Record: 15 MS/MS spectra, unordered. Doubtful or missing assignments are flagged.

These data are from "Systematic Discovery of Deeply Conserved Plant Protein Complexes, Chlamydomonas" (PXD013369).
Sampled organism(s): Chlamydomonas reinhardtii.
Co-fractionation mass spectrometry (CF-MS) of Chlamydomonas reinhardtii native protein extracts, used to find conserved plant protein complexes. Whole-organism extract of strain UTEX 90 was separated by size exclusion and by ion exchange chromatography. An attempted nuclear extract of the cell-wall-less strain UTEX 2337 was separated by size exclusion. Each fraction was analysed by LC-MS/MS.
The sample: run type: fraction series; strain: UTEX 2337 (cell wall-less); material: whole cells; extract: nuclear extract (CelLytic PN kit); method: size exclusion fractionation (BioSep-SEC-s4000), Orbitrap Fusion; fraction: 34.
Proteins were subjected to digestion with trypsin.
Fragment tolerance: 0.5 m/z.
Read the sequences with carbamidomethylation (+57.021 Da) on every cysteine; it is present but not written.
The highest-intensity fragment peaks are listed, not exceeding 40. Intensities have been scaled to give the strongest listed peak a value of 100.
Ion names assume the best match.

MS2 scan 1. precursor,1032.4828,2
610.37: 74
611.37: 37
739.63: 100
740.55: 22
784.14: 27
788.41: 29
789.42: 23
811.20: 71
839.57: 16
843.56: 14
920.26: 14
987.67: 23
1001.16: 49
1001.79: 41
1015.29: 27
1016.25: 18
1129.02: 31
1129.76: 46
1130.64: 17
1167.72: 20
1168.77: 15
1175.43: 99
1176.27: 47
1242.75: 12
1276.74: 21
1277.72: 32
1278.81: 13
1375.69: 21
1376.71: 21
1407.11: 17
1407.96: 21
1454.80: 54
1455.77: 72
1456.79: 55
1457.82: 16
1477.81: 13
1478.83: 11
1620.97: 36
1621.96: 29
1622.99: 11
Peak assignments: 610.37 -> y6+, 1129.76 -> y11+, 1276.74 -> y12+, 788.41 -> b6+, 1242.75 -> b10+, 1454.80 -> b12+, 611.37 -> y6+ M+1, 1130.64 -> y11+ M+1
Candidates:
#1 WCGLRDFPPLPDGYGASR - 0.60
Precursor neutral mass: 2062.951 Da

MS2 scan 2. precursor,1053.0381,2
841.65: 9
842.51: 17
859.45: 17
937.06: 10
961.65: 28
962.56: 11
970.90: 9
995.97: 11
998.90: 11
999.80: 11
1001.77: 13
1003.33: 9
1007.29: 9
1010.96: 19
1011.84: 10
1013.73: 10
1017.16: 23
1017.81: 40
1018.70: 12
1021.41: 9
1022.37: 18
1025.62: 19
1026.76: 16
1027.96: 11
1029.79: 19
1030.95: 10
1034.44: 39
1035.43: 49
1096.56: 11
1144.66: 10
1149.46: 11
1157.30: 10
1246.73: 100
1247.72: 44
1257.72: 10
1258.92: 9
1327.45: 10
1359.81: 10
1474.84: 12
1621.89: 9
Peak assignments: 961.65 -> y9+, 1246.73 -> y12+, 1359.81 -> y13+, 1474.84 -> y14+, 1621.89 -> y15+, 1017.81 -> y19++, 859.45 -> b8+, 1144.66 -> b11+, 842.51 -> b8-NH3+, 962.56 -> y9+ M+1, 1247.72 -> y12+ M+1
Candidates:
#1 AANQVFDLPGMPLSLFAASR - 0.90
Bonds covered: 6 of 19
Protein: Flagellar associated protein (CHLRE_12g487700v5, A0A2K3D2B3)
Residues: 151-170
Organism: Chlamydomonas reinhardtii
Precursor neutral mass: 2104.062 Da

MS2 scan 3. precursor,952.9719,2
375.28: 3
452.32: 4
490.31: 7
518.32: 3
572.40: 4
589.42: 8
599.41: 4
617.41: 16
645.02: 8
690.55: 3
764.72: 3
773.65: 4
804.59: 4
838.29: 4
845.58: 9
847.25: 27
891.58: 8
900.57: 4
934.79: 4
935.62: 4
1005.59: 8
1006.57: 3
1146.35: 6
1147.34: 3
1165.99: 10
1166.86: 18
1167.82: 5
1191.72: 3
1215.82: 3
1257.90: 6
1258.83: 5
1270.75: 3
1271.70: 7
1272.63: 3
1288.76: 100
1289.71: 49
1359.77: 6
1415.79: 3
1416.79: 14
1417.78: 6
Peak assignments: 375.28 -> y3+, 490.31 -> y4+, 690.55 -> y6+, 804.59 -> y7+, 891.58 -> y8+, 1005.59 -> y9+, 1191.72 -> y10+, 1288.76 -> y11+, 645.02 -> y11++, 1359.77 -> y12+, 1416.79 -> y13+, 773.65 -> y14++, 847.25 -> y15++, 617.41 -> b6+, 900.57 -> b8+, 1215.82 -> b11+, 1415.79 -> b13+, 572.40 -> y5-NH3+, 1270.75 -> y11-H2O+, 1271.70 -> y11-NH3+, 599.41 -> b6-H2O+, 518.32 -> a5+, 1006.57 -> y9+ M+1, 1272.63 -> y11-NH3+ M+1, 1289.71 -> y11+ M+1, 1417.78 -> y13+ M+1
Candidates:
#1 LVFEGAPWNSNTVDSIR - 0.99
Bonds covered: 12 of 16
Protein: Acyl-coenzyme A oxidase (CHLRE_16g689050v5, A0A2K3CU56)
Residues: 542-558
Organism: Chlamydomonas reinhardtii
Precursor neutral mass: 1903.929 Da

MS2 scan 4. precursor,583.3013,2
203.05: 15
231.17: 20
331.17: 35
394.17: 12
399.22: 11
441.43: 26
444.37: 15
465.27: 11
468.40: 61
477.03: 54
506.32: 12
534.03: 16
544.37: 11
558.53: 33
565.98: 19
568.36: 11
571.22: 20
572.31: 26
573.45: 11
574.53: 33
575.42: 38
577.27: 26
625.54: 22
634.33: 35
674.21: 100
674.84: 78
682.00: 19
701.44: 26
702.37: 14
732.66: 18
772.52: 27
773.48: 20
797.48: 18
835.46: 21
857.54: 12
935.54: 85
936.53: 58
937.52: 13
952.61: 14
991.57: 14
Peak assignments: 331.17 -> y3+, 444.37 -> y4+, 572.31 -> y5+, 701.44 -> y6+, 772.52 -> y7+, 935.54 -> y8+, 468.40 -> y8++, 534.03 -> y9++, 231.17 -> b2+, 394.17 -> b3+, 465.27 -> b4+, 835.46 -> b7+, 991.57 -> b9+, 203.05 -> a2+, 574.53 -> precursor-H2O++, 573.45 -> y5+ M+1, 702.37 -> y6+ M+1, 936.53 -> y8+ M+1
Candidates:
#1 VMYAEQLGVR - 0.99
Bonds covered: 8 of 9
Protein: RRM domain-containing protein (CHLRE_12g544050v5, A0A2K3D6P2)
Residues: 384-393
Organism: Chlamydomonas reinhardtii
Precursor neutral mass: 1164.588 Da

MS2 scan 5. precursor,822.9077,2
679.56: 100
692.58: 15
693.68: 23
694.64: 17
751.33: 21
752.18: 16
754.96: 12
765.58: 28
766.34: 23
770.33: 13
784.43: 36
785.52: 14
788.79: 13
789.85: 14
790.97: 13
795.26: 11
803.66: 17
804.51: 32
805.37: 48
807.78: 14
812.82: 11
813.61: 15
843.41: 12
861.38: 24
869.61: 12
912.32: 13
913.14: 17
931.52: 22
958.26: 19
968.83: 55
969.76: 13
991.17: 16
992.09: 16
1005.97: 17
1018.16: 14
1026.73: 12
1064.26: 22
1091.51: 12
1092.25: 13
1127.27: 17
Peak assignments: 784.43 -> y7+, 931.52 -> y8+, 679.56 -> y12++, 861.38 -> b7+, 843.41 -> b7-H2O+, 785.52 -> y7+ M+1
Candidates:
#1 TWPESLFPMQPVGR - 0.90
Bonds covered: 3 of 13
Precursor neutral mass: 1643.801 Da

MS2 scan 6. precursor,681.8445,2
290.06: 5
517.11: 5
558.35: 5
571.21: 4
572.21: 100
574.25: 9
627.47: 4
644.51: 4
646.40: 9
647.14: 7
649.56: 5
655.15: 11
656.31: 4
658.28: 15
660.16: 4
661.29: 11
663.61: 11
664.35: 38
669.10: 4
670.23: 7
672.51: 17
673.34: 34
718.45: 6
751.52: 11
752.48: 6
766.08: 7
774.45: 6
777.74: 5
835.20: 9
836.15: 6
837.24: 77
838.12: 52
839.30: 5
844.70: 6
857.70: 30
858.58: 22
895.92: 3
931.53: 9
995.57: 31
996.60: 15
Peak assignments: 574.25 -> y5+, 661.29 -> y6+, 774.45 -> y7+, 571.21 -> b6-H2O+
Candidates:
#1 SELTSALSGVDQR - 0.70
Precursor neutral mass: 1361.674 Da

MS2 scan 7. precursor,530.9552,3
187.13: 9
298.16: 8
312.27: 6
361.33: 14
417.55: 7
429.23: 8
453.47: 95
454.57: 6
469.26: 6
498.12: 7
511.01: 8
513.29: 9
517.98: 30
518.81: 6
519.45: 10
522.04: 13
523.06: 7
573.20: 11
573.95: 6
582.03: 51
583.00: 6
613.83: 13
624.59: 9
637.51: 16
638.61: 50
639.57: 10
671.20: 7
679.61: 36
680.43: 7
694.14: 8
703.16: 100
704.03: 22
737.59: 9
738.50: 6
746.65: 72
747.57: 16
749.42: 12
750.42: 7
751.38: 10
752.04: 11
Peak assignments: 361.33 -> y7++, 453.47 -> y9++, 517.98 -> y10++, 582.03 -> y11++, 638.61 -> y12++, 703.16 -> y13++, 746.65 -> y14++, 187.13 -> b2+, 429.23 -> b4+, 737.59 -> y14-H2O++, 298.16 -> b3-H2O+
Candidates:
#1 VSELQEALAAHGLPR - 0.99
Bonds covered: 7 of 14
Protein: SAP domain-containing protein (CHLRE_09g394700v5, A0A2K3DD86)
Residues: 198-212
Organism: Chlamydomonas reinhardtii
Precursor neutral mass: 1589.844 Da

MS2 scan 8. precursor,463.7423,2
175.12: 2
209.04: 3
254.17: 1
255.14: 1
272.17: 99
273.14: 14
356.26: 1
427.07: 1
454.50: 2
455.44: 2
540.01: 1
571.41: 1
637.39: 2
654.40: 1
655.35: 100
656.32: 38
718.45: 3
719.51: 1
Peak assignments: 175.12 -> y1+, 272.17 -> y2+, 718.45 -> y6+, 209.04 -> b2+, 655.35 -> b6+, 656.32 -> b6+ M+1, 719.51 -> y6+ M+1
Candidates:
#1 HAFAIDPR - 0.99
Bonds covered: 3 of 7
Precursor neutral mass: 925.470 Da

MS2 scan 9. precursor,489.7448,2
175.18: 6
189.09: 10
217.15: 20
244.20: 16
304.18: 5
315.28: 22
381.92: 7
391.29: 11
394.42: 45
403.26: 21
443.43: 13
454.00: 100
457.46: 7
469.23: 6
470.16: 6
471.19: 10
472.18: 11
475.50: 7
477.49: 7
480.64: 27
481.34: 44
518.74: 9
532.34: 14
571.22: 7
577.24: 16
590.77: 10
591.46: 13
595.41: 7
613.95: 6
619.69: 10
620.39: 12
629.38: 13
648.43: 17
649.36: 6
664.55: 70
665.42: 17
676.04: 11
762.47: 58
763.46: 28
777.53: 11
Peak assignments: 244.20 -> y2+, 391.29 -> y3+, 591.46 -> y5+, 648.43 -> y6+, 762.47 -> y7+, 381.92 -> y7++, 217.15 -> b2+, 469.23 -> b5-H2O+, 470.16 -> b5-NH3+, 571.22 -> b6-NH3+, 189.09 -> a2+, 480.64 -> precursor-H2O++, 649.36 -> y6+ M+1, 763.46 -> y7+ M+1
Candidates:
#1 SENGVTFPK - 0.99
Bonds covered: 5 of 8
Protein: Cytochrome b6-f complex subunit petO, chloroplastic (PETO, Q9LLC6)
Residues: 164-172
Organism: Chlamydomonas reinhardtii
Precursor neutral mass: 977.475 Da

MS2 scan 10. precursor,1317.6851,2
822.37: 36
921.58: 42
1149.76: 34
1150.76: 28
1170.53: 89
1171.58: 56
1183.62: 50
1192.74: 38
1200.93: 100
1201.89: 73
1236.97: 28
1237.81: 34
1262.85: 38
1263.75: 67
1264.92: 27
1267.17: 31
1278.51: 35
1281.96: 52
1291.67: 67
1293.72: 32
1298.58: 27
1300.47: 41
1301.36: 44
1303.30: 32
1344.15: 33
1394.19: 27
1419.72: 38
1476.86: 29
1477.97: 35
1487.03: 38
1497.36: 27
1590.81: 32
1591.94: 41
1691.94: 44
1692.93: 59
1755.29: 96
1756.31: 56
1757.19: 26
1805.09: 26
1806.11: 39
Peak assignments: 822.37 -> y7+, 921.58 -> y8+, 1149.76 -> y10+, 1262.85 -> y11+, 1476.86 -> y13+, 1590.81 -> y14+, 1691.94 -> y15+, 1805.09 -> y16+, 1200.93 -> y22++, 1150.76 -> y10+ M+1
Candidates:
#1 AYPLADAQLTNTILDIVQQAANYK - 0.90
Bonds covered: 9 of 23
Protein: Ribosomal protein eL8/eL30/eS12/Gadd45 domain-containing protein (CHLRE_06g249250v5, A0A2K3DLU5)
Residues: 9-32
Organism: Chlamydomonas reinhardtii
Precursor neutral mass: 2633.356 Da

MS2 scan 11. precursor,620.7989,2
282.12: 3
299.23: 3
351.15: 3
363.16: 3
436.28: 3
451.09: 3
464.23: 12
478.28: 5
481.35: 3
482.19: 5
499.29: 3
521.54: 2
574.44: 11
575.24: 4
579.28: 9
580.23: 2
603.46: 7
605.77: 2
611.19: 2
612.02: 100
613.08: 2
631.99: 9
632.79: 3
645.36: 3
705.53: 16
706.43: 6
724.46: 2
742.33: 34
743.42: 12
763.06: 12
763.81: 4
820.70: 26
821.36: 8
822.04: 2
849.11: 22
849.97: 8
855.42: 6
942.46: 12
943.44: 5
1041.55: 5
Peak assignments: 363.16 -> y3+, 478.28 -> y4+, 579.28 -> y5+, 742.33 -> y6+, 855.42 -> y7+, 942.46 -> y8+, 1041.55 -> y9+, 299.23 -> b3+, 499.29 -> b5+, 724.46 -> y6-H2O+, 282.12 -> b3-NH3+, 481.35 -> b5-H2O+, 482.19 -> b5-NH3+, 645.36 -> b6-NH3+, 612.02 -> precursor-H2O++, 580.23 -> y5+ M+1, 743.42 -> y6+ M+1, 943.44 -> y8+ M+1
Candidates:
#1 QAVSIYTDMGR - 0.99
Bonds covered: 7 of 10
Protein: Uncharacterized protein (CHLRE_02g099150v5, A8I1Y7)
Residues: 99-109
Organism: Chlamydomonas reinhardtii
Precursor neutral mass: 1239.583 Da

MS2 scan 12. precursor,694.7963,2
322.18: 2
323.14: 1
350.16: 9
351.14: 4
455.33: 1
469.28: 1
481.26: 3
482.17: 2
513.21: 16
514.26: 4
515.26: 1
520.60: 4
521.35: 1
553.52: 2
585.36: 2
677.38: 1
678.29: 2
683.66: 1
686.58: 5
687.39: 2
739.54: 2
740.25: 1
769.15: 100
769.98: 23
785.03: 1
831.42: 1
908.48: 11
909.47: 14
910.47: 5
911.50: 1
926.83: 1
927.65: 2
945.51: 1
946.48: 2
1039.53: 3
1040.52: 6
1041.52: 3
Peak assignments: 908.48 -> y8+, 1039.53 -> y9+, 520.60 -> y9++, 350.16 -> b2+, 481.26 -> b3+, 946.48 -> b8-H2O+, 322.18 -> a2+
Candidates:
#1 YWMPADEAYSR - 0.90
Bonds covered: 2 of 10
Protein: Glyoxal or galactose oxidase (CHLRE_16g657200v5, A0A2K3CTA8)
Residues: 417-427
Organism: Chlamydomonas reinhardtii
Precursor neutral mass: 1387.578 Da

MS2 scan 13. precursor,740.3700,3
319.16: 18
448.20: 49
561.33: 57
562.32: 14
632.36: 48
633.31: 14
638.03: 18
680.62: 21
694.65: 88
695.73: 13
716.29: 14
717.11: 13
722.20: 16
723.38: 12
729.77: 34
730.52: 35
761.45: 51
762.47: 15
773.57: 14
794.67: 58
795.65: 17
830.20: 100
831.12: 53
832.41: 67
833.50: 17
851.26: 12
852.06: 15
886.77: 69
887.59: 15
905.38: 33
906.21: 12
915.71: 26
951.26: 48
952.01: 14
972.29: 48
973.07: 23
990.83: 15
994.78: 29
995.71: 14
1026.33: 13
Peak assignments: 319.16 -> y3+, 448.20 -> y4+, 561.33 -> y5+, 632.36 -> y6+, 761.45 -> y7+, 832.41 -> y8+, 851.26 -> y16++, 915.71 -> y17++, 972.29 -> y18++, 638.03 -> b11++, 694.65 -> b12++, 729.77 -> b13++, 794.67 -> b14++, 830.20 -> b15++, 886.77 -> b16++, 951.26 -> b17++, 994.78 -> b18++, 562.32 -> y5+ M+1, 633.31 -> y6+ M+1, 762.47 -> y7+ M+1, 833.50 -> y8+ M+1
Candidates:
#1 LYIQARPMEDGLAEAIESGR - 0.99
Bonds covered: 11 of 19
Protein: Elongation factor Tu, chloroplastic (CHLRE_12g516200v5, A8JHX9)
Residues: 589-608
Organism: Chlamydomonas reinhardtii
Precursor neutral mass: 2218.088 Da

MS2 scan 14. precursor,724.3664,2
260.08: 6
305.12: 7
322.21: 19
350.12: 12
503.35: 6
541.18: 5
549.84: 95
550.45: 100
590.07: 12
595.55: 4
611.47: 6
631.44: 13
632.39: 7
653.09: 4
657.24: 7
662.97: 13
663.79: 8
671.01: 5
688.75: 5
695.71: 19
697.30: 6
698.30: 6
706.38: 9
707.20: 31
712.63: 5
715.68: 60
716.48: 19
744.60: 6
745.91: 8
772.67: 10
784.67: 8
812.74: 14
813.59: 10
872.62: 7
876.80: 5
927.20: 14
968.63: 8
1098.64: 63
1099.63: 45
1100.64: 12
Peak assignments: 503.35 -> y4+, 631.44 -> y5+, 744.60 -> y6+, 872.62 -> y7+, 1098.64 -> y9+, 549.84 -> y9++, 350.12 -> b2+, 322.21 -> a2+, 715.68 -> precursor-H2O++, 632.39 -> y5+ M+1, 1099.63 -> y9+ M+1
Candidates:
#1 WYPEQLQQLSR - 0.99
Bonds covered: 5 of 10
Protein: Uncharacterized protein (CHLRE_09g391282v5, A0A2K3DE62)
Residues: 370-380
Organism: Chlamydomonas reinhardtii
Precursor neutral mass: 1446.718 Da

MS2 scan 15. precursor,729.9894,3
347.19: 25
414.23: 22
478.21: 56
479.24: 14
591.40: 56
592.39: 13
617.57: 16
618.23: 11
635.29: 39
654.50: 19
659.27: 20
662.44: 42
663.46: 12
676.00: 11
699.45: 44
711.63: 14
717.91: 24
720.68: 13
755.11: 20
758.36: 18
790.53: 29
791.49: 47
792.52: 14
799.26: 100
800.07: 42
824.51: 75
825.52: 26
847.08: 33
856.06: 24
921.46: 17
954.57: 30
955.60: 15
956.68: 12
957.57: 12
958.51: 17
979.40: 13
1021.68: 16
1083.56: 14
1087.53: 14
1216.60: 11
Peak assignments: 347.19 -> y3+, 478.21 -> y4+, 591.40 -> y5+, 662.44 -> y6+, 791.49 -> y7+, 954.57 -> y8+, 1083.56 -> y9+, 618.23 -> b10++, 699.45 -> b11++, 799.26 -> b13++, 856.06 -> b14++, 921.46 -> b15++, 1021.68 -> b17++, 654.50 -> y11-H2O++, 758.36 -> b6-H2O+, 958.51 -> b8-H2O+, 1087.53 -> b9-H2O+, 1216.60 -> b10-H2O+, 755.11 -> b12-H2O++, 790.53 -> b13-H2O++, 847.08 -> b14-H2O++, 479.24 -> y4+ M+1, 592.39 -> y5+ M+1, 792.52 -> y7+ M+1, 955.60 -> y8+ M+1
Candidates:
#1 EEEKEMSLEEYEALMAEK - 0.99
Bonds covered: 8 of 17
Protein: Hyaluronan/mRNA-binding protein domain-containing protein (CHLRE_09g393358v5, A8J087)
Residues: 192-209
Organism: Chlamydomonas reinhardtii
Precursor neutral mass: 2186.946 Da